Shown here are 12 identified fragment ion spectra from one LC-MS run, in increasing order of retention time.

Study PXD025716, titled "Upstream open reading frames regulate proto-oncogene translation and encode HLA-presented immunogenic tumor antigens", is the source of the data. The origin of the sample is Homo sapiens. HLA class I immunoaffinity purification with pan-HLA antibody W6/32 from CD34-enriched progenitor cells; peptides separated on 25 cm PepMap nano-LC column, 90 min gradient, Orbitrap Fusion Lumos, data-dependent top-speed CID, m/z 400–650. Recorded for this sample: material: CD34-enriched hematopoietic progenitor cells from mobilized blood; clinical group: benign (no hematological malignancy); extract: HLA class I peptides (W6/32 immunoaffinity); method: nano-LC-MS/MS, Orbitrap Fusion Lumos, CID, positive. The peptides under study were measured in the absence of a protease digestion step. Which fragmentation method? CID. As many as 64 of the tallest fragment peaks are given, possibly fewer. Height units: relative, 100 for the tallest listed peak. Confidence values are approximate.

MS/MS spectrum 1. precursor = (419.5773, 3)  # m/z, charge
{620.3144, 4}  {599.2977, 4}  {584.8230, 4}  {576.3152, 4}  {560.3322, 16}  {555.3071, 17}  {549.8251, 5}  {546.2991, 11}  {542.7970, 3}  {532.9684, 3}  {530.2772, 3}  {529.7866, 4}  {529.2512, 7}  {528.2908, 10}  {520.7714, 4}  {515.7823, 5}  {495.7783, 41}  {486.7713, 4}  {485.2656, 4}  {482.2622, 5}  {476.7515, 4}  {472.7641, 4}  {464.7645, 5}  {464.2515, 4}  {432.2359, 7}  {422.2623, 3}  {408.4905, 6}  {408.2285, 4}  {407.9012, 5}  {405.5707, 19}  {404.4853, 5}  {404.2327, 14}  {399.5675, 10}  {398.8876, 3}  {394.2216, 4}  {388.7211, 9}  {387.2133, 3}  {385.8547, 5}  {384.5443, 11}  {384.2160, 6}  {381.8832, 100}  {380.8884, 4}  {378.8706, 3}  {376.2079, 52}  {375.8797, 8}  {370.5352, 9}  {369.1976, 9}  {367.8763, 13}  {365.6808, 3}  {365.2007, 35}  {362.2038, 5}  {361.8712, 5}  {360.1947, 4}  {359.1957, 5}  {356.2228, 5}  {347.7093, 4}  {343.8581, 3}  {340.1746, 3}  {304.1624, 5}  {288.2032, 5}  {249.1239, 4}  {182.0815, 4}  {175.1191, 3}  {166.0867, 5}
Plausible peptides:
- RRRIEEERL (confidence 0.85)
Mods: none; Chemical formula: C51H93N21O16; Precursor mass error: -0.7 ppm; Explained intensity: 5%; Bond coverage: 3 of 8; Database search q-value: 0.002; Protein match: Golgi resident protein GCP60 (ACBD3, Q9H3P7); Neutral mass: 1255.710 Da
Annotated peaks: y2 288.2032, b5-NH3 2+ 347.7093, b5 2+ 356.2228, y7-NH3 2+ 464.2515, y7 2+ 472.7641, b7-NH3 2+ 476.7515, b7 2+ 485.2656

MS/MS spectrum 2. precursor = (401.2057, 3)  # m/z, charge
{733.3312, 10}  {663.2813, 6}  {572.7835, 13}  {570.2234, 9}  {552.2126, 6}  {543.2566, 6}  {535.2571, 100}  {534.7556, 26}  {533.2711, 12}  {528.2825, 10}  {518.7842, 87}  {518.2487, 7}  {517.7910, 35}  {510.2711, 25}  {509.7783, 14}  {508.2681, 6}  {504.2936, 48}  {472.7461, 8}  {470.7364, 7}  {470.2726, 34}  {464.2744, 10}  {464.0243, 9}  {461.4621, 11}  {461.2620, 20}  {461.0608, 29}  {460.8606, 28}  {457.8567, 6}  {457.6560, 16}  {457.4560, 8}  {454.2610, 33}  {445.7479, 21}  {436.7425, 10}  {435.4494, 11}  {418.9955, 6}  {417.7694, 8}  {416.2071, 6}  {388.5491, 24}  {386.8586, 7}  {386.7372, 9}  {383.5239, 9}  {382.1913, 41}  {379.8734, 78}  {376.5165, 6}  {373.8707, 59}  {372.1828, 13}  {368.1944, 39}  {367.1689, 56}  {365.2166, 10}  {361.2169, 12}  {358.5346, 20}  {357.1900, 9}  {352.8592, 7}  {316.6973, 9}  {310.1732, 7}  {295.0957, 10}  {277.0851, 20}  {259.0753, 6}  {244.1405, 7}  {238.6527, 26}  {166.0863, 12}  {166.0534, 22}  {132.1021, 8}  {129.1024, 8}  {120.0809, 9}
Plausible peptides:
- SRFIKFQEM[Oxidation] (confidence 0.99)
Mods: oxidation on M9; Chemical formula: C54H84N14O15S; Precursor mass error: -0.7 ppm; Explained intensity: 34%; Bond coverage: 5 of 8; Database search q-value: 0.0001; Protein match: DNA replication licensing factor MCM7 (MCM7, P33993); Neutral mass: 1200.595 Da
Annotated peaks: imm. F 120.0809, y1 166.0534, b2 244.1405, y2-H2O 277.0851, y2 295.0957, b5 2+ 316.6973, precursor-CH4SO 3+ 379.8734, b7-NH3 2+ 445.7479, b7 2+ 454.2610, y7-H2O 2+ 470.7364, b4 504.2936, b8-H2O 2+ 509.7783, b8-NH3 2+ 510.2711, b8 2+ 518.7842, int KFQE 533.2711, y4-H2O 552.2126, y4 570.2234

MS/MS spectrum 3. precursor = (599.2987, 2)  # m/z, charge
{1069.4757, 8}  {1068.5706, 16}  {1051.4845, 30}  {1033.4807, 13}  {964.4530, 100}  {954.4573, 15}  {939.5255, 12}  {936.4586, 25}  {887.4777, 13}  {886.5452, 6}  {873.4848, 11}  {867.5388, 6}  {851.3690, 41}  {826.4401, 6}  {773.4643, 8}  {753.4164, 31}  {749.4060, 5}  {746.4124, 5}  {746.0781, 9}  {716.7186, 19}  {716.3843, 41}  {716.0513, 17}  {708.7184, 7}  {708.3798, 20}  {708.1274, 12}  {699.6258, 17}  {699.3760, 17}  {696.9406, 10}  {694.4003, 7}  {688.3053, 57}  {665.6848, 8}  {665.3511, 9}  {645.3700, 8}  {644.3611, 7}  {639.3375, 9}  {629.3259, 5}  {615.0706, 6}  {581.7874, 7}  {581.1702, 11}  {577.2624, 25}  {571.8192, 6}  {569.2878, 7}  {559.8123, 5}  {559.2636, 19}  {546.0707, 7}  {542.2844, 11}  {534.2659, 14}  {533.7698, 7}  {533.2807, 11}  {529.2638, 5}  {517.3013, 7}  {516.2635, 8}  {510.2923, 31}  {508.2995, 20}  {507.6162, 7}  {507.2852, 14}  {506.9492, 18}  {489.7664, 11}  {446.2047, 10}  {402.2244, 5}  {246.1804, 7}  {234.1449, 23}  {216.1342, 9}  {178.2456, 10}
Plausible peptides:
- SRWEEYISK (confidence 0.99)
Mods: none; Chemical formula: C54H80N14O17; Precursor mass error: +0.2 ppm; Explained intensity: 40%; Bond coverage: 6 of 8; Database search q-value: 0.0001; Protein match: RNA helicase aquarius (AQR, O60306); Neutral mass: 1196.583 Da
Annotated peaks: y2-H2O 216.1342, y2 234.1449, a3 402.2244, y4 510.2923, b4 559.2636, y5 639.3375, b5 688.3053, b6 851.3690, a7 936.4586, y7 954.4573, b7 964.4530, b8-H2O 1033.4807, b8 1051.4845

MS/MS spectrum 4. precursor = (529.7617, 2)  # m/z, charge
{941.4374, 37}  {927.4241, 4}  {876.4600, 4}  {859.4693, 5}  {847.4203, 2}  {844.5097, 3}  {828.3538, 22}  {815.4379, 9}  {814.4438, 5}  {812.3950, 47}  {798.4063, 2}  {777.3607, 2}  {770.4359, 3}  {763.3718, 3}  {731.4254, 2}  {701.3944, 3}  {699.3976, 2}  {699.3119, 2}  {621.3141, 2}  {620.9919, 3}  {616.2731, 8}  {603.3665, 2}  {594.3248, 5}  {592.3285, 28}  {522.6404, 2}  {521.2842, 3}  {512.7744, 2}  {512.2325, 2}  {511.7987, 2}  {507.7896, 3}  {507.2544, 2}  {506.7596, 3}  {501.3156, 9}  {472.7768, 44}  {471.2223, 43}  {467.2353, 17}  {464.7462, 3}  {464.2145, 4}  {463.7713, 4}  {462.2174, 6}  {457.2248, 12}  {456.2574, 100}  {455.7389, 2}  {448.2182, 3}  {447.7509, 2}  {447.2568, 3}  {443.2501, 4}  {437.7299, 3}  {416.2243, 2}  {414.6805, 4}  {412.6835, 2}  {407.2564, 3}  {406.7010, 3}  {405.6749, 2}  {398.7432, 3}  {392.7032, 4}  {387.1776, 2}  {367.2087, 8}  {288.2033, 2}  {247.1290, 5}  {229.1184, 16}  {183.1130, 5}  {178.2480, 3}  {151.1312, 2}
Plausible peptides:
- ISDHYPVEV (confidence 0.90)
Mods: none; Chemical formula: C48H71N11O16; Precursor mass error: +0.8 ppm; Explained intensity: 33%; Bond coverage: 3 of 8; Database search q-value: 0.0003; Neutral mass: 1057.509 Da
Annotated peaks: b2-H2O 183.1130, y2-H2O 229.1184, y2 247.1290, b7 2+ 406.7010, y4 443.2501, b8-H2O 2+ 462.2174, y8-H2O 2+ 464.2145, b8 2+ 471.2223, b5 616.2731, b7 812.3950, y8-H2O 927.4241, b8 941.4374

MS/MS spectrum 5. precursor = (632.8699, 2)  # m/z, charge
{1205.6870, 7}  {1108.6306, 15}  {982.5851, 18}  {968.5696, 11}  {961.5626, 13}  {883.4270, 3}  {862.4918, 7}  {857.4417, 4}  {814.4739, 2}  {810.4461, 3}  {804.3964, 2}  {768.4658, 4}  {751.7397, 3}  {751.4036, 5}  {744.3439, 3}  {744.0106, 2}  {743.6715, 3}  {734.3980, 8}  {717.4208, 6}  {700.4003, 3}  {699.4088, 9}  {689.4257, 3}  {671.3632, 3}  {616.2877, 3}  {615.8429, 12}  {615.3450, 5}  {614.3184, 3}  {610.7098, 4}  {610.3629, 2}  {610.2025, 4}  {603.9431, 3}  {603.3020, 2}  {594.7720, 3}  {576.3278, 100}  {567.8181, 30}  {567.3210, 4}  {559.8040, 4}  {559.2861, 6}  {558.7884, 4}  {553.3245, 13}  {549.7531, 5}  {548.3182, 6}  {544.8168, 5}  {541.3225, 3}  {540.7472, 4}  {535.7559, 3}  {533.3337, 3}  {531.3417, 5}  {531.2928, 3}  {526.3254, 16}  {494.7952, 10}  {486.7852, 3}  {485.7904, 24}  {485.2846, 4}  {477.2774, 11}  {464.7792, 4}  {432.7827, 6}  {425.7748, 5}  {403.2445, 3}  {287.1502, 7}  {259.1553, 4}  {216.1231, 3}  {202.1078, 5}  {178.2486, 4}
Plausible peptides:
- RFVKWPRYI (confidence 0.99)
Mods: none; Chemical formula: C63H93N17O11; Precursor mass error: +0.9 ppm; Explained intensity: 27%; Bond coverage: 8 of 8; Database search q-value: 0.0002; Protein match: Large ribosomal subunit protein eL8 (RPL7A, P62424); Neutral mass: 1263.725 Da
Annotated peaks: b2-NH3 287.1502, b3 403.2445, b7-NH3 2+ 477.2774, b7 2+ 485.7904, y4-NH3 531.2928, b4 531.3417, y4 548.3182, b8 2+ 567.3210, int WPRY 603.3020, a5 689.4257, b5-H2O 699.4088, b5-NH3 700.4003, b5 717.4208, y5 734.3980, b6 814.4739, y6 862.4918, y7 961.5626, y8 1108.6306

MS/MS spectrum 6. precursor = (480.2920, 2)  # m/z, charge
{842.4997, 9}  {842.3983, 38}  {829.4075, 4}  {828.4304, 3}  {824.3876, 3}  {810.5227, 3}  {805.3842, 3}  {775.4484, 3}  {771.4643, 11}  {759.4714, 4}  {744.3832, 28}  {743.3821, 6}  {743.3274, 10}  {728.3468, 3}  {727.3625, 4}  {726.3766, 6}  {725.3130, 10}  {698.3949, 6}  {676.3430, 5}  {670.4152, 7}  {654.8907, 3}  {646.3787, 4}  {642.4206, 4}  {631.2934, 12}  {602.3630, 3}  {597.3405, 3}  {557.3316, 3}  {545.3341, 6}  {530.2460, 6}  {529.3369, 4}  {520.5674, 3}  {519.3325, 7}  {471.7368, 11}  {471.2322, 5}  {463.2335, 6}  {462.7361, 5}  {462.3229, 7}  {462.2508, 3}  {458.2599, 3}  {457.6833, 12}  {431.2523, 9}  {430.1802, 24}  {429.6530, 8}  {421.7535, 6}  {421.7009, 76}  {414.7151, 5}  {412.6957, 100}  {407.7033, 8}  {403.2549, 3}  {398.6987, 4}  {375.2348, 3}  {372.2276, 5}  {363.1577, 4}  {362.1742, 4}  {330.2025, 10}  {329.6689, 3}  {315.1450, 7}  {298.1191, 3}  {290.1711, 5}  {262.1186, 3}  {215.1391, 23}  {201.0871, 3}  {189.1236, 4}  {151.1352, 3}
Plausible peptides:
- KLESVITAV (confidence 0.85)
Mods: none; Chemical formula: C43H78N10O14; Precursor mass error: -0.5 ppm; Explained intensity: 10%; Bond coverage: 5 of 8; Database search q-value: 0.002; Protein match: HEAT repeat-containing protein 1 (HEATR1, Q9H583); Neutral mass: 958.569 Da
Annotated peaks: y2 189.1236, y3 290.1711, y4 403.2549, b8 2+ 421.7535, b4 458.2599, a5 529.3369, b5 557.3316, a6 642.4206, b6 670.4152, b7 771.4643, b8 842.4997
Another precursor seems to contribute: TLDEATPTL, charge 2, m/z 480.75; its peaks: b2 215.1391, y3 330.2025, y4 431.2523, b5 530.2460, b6 631.2934, b7 728.3468

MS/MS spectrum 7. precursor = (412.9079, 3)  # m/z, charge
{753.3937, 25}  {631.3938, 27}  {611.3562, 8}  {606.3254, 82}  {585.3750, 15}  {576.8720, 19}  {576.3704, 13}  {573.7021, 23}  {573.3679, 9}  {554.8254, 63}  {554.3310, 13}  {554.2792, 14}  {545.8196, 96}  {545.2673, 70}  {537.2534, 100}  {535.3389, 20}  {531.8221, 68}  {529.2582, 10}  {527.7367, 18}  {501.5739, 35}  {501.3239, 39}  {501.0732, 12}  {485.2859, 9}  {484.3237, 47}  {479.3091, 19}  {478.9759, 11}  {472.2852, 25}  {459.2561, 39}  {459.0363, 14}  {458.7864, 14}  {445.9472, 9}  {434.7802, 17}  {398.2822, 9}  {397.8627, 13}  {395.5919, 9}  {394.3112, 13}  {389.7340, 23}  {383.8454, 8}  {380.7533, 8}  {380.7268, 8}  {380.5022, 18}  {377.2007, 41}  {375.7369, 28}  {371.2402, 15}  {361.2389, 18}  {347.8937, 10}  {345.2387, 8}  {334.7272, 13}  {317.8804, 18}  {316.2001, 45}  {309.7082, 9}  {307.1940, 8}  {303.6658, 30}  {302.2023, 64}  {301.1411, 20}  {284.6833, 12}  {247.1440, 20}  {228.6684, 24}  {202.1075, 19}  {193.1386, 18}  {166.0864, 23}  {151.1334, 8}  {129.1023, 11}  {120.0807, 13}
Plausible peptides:
- TRILFFNTPK (confidence 0.90)
Mods: none; Chemical formula: C59H93N15O14; Precursor mass error: -0.6 ppm; Explained intensity: 26%; Bond coverage: 4 of 9; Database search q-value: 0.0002; Protein match: 26S proteasome non-ATPase regulatory subunit 8 (PSMD8, P48556); Neutral mass: 1235.702 Da
Annotated peaks: imm. F 120.0807, y1-H2O 129.1023, y5 2+ 303.6658, b5-H2O 2+ 307.1940, b5 2+ 316.2001, b3 371.2402, y6 2+ 377.2007, b6-H2O 2+ 380.7268, b6 2+ 389.7340, y4 459.2561, b4 484.3237, y5 606.3254, b5 631.3938, y6 753.3937

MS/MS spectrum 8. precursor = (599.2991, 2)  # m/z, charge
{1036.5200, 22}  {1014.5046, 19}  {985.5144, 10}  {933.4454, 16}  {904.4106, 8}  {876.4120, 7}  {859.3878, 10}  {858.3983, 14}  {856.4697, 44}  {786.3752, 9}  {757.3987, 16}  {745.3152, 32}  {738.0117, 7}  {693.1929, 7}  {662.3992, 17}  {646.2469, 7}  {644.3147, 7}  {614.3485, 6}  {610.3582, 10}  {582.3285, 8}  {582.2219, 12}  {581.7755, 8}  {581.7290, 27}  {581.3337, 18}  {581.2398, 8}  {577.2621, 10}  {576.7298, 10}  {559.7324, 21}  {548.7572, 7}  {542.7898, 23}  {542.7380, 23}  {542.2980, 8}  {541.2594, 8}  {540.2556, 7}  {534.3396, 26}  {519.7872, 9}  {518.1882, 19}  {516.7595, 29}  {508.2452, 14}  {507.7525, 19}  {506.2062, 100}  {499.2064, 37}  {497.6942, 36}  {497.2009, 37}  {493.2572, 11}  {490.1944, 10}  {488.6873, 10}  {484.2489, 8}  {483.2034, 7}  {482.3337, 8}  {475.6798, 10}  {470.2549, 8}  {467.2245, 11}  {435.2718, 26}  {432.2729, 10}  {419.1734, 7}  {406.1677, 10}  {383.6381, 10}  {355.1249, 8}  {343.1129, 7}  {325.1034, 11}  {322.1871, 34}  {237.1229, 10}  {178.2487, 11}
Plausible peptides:
- EENYQVLRF (confidence 0.99)
Mods: none; Chemical formula: C54H80N14O17; Precursor mass error: +0.9 ppm; Explained intensity: 28%; Bond coverage: 6 of 8; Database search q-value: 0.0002; Protein match: Rho GTPase-activating protein 1 (ARHGAP1, Q07960); Neutral mass: 1196.584 Da
Annotated peaks: y2 322.1871, b3-H2O 355.1249, y3 435.2718, y7 2+ 470.2549, b8-H2O 2+ 507.7525, b8-NH3 2+ 508.2452, b8 2+ 516.7595, b4-H2O 518.1882, y4 534.3396, b5-H2O 646.2469, y5 662.3992, b6-H2O 745.3152, b7-H2O 858.3983, b7-NH3 859.3878, b7 876.4120, b8-H2O 1014.5046

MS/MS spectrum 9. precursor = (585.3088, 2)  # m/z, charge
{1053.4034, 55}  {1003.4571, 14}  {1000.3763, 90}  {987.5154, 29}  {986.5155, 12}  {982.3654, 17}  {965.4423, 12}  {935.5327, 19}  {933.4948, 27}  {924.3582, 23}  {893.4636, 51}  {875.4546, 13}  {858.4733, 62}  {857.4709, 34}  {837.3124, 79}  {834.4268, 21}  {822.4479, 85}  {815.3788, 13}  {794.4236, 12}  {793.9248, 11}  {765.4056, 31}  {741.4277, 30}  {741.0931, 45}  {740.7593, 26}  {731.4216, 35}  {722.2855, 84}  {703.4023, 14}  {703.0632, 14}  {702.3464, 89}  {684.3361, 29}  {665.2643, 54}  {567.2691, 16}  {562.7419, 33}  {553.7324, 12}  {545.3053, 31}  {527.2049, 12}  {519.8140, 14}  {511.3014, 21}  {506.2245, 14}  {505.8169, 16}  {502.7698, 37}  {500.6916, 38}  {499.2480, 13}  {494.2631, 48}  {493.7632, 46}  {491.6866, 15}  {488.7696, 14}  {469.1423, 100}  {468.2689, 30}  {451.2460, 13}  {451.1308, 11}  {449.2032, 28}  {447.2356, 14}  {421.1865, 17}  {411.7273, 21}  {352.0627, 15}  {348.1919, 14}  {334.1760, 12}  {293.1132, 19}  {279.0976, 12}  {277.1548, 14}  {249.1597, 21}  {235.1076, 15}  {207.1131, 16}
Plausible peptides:
- LYGDLEAILY (confidence 0.90)
Mods: none; Chemical formula: C56H84N10O17; Precursor mass error: +1.2 ppm; Explained intensity: 8%; Bond coverage: 4 of 9; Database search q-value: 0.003; Protein match: Uncharacterized protein FLJ43738 (Q6ZUG5); Neutral mass: 1168.603 Da
Annotated peaks: a2 249.1597, b2 277.1548, b3 334.1760, b4 449.2032, y6-H2O 703.4023, b8 875.4546, y8 893.4636

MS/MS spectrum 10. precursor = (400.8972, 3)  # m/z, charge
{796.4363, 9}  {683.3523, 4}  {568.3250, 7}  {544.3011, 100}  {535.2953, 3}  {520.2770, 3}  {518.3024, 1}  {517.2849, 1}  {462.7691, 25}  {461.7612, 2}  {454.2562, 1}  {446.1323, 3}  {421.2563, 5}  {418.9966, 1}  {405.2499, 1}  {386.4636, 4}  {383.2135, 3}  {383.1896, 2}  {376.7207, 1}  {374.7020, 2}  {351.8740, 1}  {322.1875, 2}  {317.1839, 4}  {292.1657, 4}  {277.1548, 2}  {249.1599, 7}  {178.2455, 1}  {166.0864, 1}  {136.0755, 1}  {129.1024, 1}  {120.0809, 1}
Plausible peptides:
- IYKIDFVRF (confidence 0.99)
Mods: none; Chemical formula: C60H89N13O13; Precursor mass error: -0.4 ppm; Explained intensity: 89%; Bond coverage: 8 of 8; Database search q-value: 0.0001; Protein match: Protein unc-119 homolog A (UNC119, Q13432); Neutral mass: 1199.670 Da
Annotated peaks: imm. F 120.0809, imm. Y 136.0755, y1 166.0864, a2 249.1599, b2 277.1548, int YK 292.1657, b5 2+ 317.1839, y2 322.1875, b3 405.2499, y3 421.2563, y7-NH3 2+ 454.2562, y7 2+ 462.7691, b8 2+ 518.3024, int YKID 520.2770, y8-H2O 2+ 535.2953, y8 2+ 544.3011, y4 568.3250, y5 683.3523, y6 796.4363

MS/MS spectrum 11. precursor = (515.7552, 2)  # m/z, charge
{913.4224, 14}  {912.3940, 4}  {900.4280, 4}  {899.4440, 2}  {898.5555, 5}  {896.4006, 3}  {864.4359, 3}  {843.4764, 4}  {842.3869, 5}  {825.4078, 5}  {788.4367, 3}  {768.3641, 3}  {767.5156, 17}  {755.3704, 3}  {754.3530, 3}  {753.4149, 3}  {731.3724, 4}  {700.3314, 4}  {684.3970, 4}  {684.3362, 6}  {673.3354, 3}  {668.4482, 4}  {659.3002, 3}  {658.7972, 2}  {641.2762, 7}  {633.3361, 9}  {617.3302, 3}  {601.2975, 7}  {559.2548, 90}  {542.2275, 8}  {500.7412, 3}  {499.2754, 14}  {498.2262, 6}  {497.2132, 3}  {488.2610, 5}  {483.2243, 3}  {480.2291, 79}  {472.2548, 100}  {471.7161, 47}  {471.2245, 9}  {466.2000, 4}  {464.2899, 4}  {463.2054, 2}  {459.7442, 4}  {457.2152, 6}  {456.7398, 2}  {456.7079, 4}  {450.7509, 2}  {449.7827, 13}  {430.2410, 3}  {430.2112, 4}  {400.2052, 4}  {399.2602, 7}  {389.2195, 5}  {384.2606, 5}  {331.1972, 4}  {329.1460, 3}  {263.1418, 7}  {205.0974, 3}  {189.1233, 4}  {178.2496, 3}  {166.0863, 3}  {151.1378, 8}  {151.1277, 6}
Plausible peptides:
- AMLNEPWAV (confidence 0.99)
Mods: none; Chemical formula: C47H71N11O13S; Precursor mass error: +0.5 ppm; Explained intensity: 38%; Bond coverage: 4 of 8; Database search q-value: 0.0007; Protein match: E3 ubiquitin-protein ligase RNF31 (RNF31, Q96EP0); Neutral mass: 1029.496 Da
Annotated peaks: y2 189.1233, b4 430.2112, y4 472.2548, b5-NH3 542.2275, b5 559.2548, y5 601.2975, b7 842.3869, b8-NH3 896.4006, b8 913.4224

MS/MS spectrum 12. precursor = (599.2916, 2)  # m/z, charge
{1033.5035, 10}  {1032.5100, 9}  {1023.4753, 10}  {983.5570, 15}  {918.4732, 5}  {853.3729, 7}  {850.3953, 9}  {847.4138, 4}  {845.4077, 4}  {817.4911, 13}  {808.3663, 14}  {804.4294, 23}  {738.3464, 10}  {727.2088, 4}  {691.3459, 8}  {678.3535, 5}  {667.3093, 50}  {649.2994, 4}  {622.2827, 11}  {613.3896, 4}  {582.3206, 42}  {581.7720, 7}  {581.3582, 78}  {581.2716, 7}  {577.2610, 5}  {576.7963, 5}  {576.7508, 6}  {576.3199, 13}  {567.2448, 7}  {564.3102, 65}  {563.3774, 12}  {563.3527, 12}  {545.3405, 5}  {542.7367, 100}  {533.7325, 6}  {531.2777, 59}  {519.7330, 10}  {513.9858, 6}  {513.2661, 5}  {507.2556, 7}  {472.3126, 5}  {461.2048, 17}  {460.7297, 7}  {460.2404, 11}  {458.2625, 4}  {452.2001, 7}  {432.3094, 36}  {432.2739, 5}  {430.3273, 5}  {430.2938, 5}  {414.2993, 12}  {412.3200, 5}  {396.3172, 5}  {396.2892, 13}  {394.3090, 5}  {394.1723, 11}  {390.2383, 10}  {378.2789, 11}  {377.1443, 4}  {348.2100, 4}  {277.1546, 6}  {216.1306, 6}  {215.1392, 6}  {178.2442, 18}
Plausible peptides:
- SLFDGFADGLGV (confidence 0.99)
Mods: none; Chemical formula: C55H80N12O18; Precursor mass error: -2.3 ppm; Explained intensity: 18%; Bond coverage: 5 of 11; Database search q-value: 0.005; Neutral mass: 1196.569 Da
Annotated peaks: y5 460.2404, y6-H2O 513.2661, y6 531.2777, b6-H2O 649.2994, b6 667.3093, b7 738.3464, y9 850.3953, b8 853.3729, b10 1023.4753
Another precursor seems to contribute: IYIWDLNNF, charge 2, m/z 599.30; its peaks: b2 277.1546, b3 390.2383, y3 394.1723, y4 507.2556, b4 576.3199, y5 622.2827, b5 691.3459, b6 804.4294, y6 808.3663, b7 918.4732, b8 1032.5100